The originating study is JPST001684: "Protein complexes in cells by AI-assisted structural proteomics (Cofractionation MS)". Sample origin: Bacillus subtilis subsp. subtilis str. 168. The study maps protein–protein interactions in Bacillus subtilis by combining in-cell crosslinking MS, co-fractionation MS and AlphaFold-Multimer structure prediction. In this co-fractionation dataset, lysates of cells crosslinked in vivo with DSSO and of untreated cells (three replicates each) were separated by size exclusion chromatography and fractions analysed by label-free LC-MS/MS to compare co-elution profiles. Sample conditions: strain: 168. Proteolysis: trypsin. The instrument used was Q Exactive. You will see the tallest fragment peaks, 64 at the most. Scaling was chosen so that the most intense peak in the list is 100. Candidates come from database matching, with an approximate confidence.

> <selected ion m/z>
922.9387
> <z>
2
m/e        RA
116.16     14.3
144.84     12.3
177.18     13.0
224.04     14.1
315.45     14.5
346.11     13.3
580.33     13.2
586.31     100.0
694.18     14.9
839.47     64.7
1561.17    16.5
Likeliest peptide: GLM(+15.99)GDSSDNIPGVPGVGEK [60%]
Measured neutral mass: 1843.863 Da
Fragment ions:
| m/z | ion |
|---|---|
| 586.31 | y6 |
| 839.47 | y9 |